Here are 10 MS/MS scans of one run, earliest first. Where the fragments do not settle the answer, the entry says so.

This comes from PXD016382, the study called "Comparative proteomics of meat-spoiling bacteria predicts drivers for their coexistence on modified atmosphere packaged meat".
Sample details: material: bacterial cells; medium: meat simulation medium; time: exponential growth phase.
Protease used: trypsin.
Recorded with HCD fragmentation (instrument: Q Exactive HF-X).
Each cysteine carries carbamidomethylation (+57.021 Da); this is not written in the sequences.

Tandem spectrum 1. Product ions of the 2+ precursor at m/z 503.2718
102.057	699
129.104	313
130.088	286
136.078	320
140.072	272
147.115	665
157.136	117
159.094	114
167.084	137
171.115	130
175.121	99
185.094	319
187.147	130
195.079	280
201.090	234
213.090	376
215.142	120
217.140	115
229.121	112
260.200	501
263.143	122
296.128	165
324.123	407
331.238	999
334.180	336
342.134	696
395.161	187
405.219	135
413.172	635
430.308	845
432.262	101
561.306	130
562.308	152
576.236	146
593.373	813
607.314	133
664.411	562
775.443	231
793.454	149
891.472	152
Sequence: ET(-h2o)EAYVALK
Probability: 0.55
Next best: E(-h2o)TEAYVALK (0.35)
Too few site-determining ions to place the modification firmly.
Species: Carnobacterium maltaromaticum
Identified fragments for the leading candidate: a1 102.057, y1-H2O 129.104, y1-NH3 130.088, imm Y 136.078, y1 147.115, int. VA 171.115, a2 185.094, b2-H2O 195.079, int. EA 201.090, b2 213.090, y2 260.200, int. YV 263.143, b3-H2O 324.123, y3 331.238, int. AYV 334.180, b3 342.134, b4-H2O 395.161, int. AYVA 405.219, b4 413.172, y4 430.308, b5 576.236, y5 593.373, y6 664.411, y7-H2O 775.443, y7 793.454

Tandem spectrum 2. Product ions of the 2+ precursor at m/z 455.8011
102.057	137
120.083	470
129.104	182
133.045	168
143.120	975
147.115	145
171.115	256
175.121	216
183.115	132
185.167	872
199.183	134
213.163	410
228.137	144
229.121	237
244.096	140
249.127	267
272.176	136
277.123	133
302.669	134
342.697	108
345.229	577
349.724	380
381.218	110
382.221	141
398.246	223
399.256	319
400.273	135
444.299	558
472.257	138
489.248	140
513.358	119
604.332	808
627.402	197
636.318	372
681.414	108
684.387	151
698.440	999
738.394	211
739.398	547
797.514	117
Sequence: IVANLKPR
Probability: 0.99
Order not shown by the fragments: none
Identified fragments: y1 175.121, a2 185.167, b2 213.163, y2 272.176, y6^2 349.724, b4-NH3 381.218, b4 398.246, y7^2 399.256, y3 400.273, y4 513.358, y5 627.402, y6-NH3 681.414, y6 698.440, y7 797.514

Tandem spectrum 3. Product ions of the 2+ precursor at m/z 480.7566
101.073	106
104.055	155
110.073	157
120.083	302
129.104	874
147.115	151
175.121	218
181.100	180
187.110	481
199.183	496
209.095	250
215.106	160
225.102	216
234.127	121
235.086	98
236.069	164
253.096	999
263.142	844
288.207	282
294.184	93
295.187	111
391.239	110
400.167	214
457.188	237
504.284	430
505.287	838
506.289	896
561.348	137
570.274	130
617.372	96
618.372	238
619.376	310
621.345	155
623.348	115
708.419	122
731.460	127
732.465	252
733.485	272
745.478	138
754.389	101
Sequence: DHFGIKPF
Probability: 0.98
Order not shown by the fragments: D1-H2, P7-F8
Identified fragments: imm H 110.073, imm F 120.083, a2 225.102, b2-H2O 235.086, b2 253.096, y2 263.142, y3 391.239, b3 400.167, b4 457.188, y5 561.348, b5 570.274, y6 708.419

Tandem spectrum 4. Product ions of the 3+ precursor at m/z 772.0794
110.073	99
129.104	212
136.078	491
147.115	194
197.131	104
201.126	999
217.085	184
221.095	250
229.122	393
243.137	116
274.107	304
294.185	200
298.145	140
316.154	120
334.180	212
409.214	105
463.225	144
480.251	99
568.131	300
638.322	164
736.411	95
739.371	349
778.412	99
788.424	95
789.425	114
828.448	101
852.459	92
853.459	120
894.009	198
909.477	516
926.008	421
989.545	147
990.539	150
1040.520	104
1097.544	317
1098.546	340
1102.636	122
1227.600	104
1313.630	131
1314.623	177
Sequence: YGIEPVVTISHYEM(ox)PLHLAK at M+1
Probability: 0.85
Order not shown by the fragments: Y1-G2, P5-V7, T8-A19
Identified fragments: imm H 110.073, y1-H2O 129.104, imm Y 136.078, y1 147.115, y2-NH3 201.126, b2 221.095, b3 334.180, b4 463.225, y13^2 778.412, y16-CH4SO^2 894.009, y16^2 926.008

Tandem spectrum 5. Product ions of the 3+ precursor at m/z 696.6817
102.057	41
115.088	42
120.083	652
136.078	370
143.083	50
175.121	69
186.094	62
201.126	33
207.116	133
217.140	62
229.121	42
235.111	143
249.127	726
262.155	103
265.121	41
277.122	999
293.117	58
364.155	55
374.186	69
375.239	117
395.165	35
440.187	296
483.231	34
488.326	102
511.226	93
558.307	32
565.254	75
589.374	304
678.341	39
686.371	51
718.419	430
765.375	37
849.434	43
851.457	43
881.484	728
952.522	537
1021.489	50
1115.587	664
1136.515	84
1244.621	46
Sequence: MLQIHDILENDSLSTDDK at M+1
Probability: 0.60
Identified fragments: a2 217.140, y7-H2O^2 374.186, y5 565.254, y6 678.341, y7 765.375, b7 851.457

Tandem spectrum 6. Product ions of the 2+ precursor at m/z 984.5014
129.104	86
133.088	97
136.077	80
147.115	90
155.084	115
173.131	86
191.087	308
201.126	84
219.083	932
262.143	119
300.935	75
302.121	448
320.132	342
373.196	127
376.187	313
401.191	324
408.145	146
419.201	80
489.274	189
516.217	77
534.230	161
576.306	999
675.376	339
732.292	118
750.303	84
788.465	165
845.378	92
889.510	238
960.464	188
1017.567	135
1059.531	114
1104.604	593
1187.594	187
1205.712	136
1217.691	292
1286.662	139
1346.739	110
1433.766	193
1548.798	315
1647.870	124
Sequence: M(ox)ATVDSEISQTLVSLNDK at M+1
Probability: 0.99
Species: Carnobacterium maltaromaticum
Order not shown by the fragments: M1-A2
Identified fragments: y1-H2O 129.104, y1 147.115, b2-CH4SO 155.084, int. TV-CO 173.131, a2 191.087, int. TV 201.126, b2 219.083, y2 262.143, b3-H2O 302.121, b3 320.132, y3 376.187, b4-H2O 401.191, b4 419.201, y4 489.274, b5-H2O 516.217, b5 534.230, y5 576.306, y6 675.376, b7-H2O 732.292, b7 750.303, y7 788.465, b8-H2O 845.378, y8 889.510, y9 1017.567, y10 1104.604, y11 1217.691, y12 1346.739, y13 1433.766, y14 1548.798, y15 1647.870

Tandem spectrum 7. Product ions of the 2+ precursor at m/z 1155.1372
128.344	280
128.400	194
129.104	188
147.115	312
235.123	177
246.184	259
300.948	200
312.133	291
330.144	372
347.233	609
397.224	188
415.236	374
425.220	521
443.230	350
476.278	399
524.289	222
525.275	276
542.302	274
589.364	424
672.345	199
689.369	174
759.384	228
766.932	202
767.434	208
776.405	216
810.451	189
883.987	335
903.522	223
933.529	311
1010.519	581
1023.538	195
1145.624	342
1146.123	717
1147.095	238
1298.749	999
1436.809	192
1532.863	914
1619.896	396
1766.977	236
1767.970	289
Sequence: AGNSIVFSPHPNALNSILETVK at M+1
Probability: 0.99
Species: Carnobacterium maltaromaticum
Order not shown by the fragments: A1-S4, P9-H10, P11-L14, N15-I17
Identified fragments: y1-H2O 129.104, y1 147.115, int. PH 235.123, y2 246.184, b4-H2O 312.133, b4 330.144, y3 347.233, a5 415.236, b5-H2O 425.220, b5 443.230, y4 476.278, b6-H2O 524.289, b6-NH3 525.275, b6 542.302, y5 589.364, b7-NH3 672.345, b7 689.369, b8-NH3 759.384, y14^2 766.932, y14^2+i 767.434, b8 776.405, y15^2 810.451, y16^2 883.987, y8 903.522, y17^2 933.529, b10 1010.519, b20-NH3^2 1023.538, p-H2O^2 1145.624, p-NH3^2 1146.123, y12 1298.749, y14 1532.863, y15 1619.896, y16 1766.977, y16+i 1767.970

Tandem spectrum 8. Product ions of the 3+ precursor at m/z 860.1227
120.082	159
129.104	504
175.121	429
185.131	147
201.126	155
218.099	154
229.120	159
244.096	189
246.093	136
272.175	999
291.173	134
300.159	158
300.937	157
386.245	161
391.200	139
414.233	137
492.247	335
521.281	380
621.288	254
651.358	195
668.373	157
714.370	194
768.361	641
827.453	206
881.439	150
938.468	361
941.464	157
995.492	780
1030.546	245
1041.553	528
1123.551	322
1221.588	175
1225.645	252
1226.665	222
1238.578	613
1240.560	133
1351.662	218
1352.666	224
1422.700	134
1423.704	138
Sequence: NMKPGSVLVDIAIDQGGIFETTDR at M+2
Probability: 0.99
Species: Carnobacterium maltaromaticum
Order not shown by the fragments: N1-M2, K3-V7, V9-D10, T22-D23
Identified fragments: imm F 120.082, y1 175.121, int. IA 185.131, int. DI-CO 201.126, a2 218.099, int. DI 229.120, int. DQ 244.096, b2 246.093, int. DIA 300.159, y3 391.200, b8^2 414.233, y4 492.247, b10^2 521.281, y5 621.288, b7 714.370, y6 768.361, b8 827.453, y7 881.439, y8 938.468, y9 995.492, b10 1041.553, y10 1123.551, y11 1238.578, y12 1351.662, y12+i 1352.666, y13 1422.700, y13+i 1423.704

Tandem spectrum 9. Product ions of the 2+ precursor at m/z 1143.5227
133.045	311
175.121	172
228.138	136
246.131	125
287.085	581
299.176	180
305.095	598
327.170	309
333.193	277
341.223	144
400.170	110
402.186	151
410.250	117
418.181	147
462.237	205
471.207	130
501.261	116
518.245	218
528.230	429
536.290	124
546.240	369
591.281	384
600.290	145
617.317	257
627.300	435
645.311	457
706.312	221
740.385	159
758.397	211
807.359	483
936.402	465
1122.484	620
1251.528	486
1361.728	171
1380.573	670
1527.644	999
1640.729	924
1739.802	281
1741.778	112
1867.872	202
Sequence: GSCIGAVLFEEWETDEESAR at M+1
Probability: 0.99
Species: Carnobacterium maltaromaticum
Order not shown by the fragments: G1-C3, G5-A6, S18-A19
Identified fragments: imm C(cam) 133.045, y1 175.121, int. GAV 228.138, b3-H2O 287.085, b3 305.095, y3 333.193, int. IGAV 341.223, b4-H2O 400.170, int. CIGA 402.186, b4 418.181, y4 462.237, a6 518.245, b6-H2O 528.230, b6 546.240, y5 591.281, a7 617.317, b7-H2O 627.300, b7 645.311, y6 706.312, b8-H2O 740.385, b8 758.397, y7 807.359, y8 936.402, y9 1122.484, y10 1251.528, y11 1380.573, y12 1527.644, y13 1640.729, y14 1739.802, y16 1867.872

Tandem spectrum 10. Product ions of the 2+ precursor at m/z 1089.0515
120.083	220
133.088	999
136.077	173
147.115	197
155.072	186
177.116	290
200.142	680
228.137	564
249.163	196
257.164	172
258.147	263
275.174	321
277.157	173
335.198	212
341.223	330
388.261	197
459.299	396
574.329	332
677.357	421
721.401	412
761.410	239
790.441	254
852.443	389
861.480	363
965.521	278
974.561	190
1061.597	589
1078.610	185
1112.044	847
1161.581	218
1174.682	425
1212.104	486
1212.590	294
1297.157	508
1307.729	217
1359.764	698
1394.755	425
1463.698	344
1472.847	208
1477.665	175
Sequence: GFTSM(ox)ELSTQLLMFDAIQK at M+1
Probability: 0.95
Species: Carnobacterium maltaromaticum
Order not shown by the fragments: G1-L7, T9-Q10
Identified fragments: imm F 120.083, y1 147.115, y2-H2O 257.164, y2-NH3 258.147, y2 275.174, y3 388.261, y4 459.299, y5 574.329, y6 721.401, y7 852.443, y8 965.521, y9-NH3 1061.597, y9 1078.610, y11 1307.729, y12 1394.755